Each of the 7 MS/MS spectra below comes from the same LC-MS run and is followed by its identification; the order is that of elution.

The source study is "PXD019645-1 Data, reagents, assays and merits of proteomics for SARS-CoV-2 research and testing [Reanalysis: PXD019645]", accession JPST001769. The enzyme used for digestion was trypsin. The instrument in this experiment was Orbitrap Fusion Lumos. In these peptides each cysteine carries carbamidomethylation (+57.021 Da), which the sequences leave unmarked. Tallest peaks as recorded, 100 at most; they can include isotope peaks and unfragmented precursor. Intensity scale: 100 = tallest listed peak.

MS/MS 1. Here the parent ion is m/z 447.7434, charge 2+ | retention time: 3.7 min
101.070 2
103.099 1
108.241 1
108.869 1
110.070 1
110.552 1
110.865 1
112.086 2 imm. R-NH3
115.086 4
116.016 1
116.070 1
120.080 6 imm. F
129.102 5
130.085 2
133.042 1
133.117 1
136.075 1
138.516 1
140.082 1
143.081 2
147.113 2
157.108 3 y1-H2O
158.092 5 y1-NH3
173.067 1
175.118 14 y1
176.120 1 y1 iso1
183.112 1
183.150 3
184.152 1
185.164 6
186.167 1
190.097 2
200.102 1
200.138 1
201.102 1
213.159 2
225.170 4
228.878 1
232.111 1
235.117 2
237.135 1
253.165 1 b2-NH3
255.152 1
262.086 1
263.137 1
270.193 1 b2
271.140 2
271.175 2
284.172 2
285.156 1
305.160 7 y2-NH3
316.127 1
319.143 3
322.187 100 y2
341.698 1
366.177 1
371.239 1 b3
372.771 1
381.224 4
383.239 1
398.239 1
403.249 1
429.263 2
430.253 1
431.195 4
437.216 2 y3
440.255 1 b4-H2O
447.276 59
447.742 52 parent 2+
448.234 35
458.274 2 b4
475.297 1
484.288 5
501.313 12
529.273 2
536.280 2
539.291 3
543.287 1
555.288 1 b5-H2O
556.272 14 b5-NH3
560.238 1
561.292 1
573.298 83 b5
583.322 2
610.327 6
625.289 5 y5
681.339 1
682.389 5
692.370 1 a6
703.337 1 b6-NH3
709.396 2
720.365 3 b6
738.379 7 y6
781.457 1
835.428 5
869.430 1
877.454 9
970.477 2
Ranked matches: {"RITSDFR": 0.99}
Neutral mass: 893.472 Da

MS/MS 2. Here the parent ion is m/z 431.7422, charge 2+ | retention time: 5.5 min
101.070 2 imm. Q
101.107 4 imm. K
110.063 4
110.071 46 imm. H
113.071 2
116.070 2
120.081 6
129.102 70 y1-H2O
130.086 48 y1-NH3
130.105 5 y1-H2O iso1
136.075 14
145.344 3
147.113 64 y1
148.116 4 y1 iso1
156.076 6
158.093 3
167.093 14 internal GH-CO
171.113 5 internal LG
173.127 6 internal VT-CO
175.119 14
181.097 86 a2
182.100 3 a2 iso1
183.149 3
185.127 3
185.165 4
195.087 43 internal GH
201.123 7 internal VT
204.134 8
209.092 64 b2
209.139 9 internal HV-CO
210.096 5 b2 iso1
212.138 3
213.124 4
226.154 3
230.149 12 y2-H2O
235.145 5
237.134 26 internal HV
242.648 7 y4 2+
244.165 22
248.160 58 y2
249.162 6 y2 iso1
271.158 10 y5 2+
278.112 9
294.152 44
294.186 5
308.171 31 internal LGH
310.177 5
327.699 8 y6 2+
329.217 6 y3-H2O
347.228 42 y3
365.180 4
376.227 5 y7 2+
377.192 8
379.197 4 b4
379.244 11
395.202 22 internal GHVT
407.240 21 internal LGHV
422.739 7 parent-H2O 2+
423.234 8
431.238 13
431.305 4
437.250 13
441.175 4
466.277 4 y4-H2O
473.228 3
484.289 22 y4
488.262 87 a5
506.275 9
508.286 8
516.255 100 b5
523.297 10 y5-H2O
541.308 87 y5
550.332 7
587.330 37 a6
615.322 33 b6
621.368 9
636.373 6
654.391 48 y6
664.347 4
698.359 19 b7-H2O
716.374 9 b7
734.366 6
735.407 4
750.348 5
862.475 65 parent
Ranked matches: {"(-17.03)-QPLGHVTK": 0.99}
Neutral mass: 861.470 Da

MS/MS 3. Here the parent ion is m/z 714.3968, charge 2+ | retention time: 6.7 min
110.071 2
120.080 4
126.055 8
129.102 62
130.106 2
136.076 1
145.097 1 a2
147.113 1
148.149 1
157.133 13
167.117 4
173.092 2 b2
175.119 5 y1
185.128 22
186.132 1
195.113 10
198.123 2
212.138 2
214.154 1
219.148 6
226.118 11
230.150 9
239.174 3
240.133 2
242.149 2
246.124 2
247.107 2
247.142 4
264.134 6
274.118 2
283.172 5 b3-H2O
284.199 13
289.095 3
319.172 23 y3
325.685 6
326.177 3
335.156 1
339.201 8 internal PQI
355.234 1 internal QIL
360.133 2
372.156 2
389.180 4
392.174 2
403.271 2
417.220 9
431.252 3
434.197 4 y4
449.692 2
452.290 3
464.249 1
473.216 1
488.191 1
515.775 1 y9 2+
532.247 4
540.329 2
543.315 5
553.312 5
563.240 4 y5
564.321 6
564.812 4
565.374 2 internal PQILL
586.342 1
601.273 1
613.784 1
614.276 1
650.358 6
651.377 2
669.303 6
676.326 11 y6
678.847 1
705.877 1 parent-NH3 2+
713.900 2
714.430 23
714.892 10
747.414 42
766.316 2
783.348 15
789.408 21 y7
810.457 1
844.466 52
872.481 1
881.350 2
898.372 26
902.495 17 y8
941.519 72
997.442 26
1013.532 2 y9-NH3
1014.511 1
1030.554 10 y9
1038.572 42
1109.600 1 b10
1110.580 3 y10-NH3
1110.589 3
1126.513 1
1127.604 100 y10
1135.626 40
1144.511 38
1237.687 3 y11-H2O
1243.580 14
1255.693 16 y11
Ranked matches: {"ATKPQILLEDGSR": 0.99}
Neutral mass: 1426.779 Da

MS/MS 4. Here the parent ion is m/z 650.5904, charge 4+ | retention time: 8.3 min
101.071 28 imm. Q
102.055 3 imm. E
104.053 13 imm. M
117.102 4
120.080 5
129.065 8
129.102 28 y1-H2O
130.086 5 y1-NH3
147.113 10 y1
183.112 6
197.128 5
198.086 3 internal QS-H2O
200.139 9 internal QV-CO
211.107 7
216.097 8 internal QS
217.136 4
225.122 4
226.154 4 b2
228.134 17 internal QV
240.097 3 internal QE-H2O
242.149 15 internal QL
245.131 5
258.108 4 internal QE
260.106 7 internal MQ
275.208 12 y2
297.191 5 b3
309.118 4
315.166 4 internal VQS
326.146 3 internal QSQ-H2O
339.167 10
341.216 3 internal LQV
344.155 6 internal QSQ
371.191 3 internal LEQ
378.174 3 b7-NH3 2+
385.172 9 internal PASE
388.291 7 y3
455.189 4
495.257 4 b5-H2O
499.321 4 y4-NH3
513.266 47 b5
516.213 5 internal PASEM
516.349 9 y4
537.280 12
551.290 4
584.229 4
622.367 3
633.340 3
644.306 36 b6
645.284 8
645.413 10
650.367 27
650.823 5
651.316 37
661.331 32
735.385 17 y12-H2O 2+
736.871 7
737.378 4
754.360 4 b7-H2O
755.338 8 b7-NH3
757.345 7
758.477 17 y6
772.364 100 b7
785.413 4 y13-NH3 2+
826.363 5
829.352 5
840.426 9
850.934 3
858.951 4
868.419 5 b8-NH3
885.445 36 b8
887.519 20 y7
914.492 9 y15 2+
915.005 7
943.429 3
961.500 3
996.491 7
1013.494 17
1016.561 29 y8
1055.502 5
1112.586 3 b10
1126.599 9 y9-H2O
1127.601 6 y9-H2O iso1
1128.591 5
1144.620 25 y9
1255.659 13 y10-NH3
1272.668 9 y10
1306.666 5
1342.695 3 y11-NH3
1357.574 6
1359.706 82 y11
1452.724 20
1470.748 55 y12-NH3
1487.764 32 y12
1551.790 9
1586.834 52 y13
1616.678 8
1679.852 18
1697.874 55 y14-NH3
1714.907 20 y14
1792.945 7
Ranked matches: {"KPASEMQLQVQSQQEELEQLKK": 0.99}
Neutral mass: 2598.332 Da

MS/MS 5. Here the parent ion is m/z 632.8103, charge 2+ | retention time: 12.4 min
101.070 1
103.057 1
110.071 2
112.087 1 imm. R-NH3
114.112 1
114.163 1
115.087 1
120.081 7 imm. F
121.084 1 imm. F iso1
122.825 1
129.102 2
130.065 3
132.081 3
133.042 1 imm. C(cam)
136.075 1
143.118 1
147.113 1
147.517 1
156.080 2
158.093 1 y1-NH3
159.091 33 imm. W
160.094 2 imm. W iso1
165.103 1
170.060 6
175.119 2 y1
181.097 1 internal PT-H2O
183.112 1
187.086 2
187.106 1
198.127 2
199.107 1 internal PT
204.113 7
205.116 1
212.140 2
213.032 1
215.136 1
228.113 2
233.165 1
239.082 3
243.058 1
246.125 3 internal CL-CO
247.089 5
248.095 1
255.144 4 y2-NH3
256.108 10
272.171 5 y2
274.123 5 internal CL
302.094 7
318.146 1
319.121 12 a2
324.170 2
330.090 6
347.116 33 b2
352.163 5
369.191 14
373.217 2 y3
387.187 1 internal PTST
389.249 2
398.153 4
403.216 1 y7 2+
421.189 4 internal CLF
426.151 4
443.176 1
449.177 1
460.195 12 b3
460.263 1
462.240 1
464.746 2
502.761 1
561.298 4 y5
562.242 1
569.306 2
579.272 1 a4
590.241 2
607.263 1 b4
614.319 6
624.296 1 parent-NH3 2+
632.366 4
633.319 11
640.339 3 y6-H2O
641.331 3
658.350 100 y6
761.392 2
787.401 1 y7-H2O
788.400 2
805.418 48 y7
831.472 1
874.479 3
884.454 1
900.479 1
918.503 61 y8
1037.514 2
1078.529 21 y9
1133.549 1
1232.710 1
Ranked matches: {"WCLFPTSTPR": 0.99}
Neutral mass: 1263.606 Da

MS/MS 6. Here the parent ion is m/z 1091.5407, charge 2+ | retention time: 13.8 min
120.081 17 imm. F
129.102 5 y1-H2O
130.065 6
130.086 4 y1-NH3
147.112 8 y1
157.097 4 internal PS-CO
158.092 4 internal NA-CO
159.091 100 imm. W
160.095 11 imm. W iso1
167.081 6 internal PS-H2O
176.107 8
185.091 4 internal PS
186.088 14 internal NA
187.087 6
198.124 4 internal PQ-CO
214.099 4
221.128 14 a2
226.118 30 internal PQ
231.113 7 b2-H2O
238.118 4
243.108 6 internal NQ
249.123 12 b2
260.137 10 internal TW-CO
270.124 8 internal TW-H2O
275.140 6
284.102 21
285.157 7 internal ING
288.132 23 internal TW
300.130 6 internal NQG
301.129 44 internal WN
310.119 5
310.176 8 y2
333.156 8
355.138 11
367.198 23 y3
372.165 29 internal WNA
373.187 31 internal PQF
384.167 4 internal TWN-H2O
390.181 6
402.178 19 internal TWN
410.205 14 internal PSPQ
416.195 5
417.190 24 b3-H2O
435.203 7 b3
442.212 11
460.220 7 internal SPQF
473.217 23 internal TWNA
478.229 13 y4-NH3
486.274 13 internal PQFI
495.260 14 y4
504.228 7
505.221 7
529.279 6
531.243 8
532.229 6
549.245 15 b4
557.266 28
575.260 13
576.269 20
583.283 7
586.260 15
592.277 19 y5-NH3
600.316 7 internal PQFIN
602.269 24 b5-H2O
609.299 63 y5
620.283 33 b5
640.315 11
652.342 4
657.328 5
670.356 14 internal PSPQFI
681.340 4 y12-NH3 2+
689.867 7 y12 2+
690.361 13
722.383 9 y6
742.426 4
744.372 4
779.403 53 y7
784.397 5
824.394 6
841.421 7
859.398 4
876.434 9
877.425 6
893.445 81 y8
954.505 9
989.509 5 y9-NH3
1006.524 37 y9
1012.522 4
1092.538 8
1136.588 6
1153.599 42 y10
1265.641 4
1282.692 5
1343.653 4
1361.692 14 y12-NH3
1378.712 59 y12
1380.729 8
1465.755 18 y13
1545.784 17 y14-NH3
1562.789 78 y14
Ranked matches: {"FTWNAPSPQFINGINQGYK": 0.99}
Neutral mass: 2181.067 Da

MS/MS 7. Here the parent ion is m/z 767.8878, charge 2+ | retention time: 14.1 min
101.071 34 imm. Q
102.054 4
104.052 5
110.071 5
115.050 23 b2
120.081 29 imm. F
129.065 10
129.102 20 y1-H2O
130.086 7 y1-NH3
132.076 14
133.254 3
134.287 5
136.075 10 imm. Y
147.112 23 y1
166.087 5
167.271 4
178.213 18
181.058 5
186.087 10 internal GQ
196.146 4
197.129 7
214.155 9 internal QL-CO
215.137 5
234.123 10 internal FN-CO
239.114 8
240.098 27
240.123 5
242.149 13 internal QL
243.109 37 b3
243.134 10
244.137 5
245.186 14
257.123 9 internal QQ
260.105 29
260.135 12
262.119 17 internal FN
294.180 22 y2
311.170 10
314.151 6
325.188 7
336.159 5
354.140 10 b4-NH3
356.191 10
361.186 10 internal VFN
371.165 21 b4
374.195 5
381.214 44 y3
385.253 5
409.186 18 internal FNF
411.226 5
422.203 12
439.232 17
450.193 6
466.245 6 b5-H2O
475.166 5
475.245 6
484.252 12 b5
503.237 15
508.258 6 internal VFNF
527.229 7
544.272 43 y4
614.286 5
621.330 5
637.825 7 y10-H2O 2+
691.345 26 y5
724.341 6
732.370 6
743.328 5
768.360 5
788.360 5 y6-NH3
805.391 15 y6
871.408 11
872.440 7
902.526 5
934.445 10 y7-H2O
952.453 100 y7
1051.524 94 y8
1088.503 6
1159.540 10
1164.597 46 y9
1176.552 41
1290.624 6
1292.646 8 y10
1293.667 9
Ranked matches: {"GGQQLVFNFYSFK": 0.99}
Neutral mass: 1533.761 Da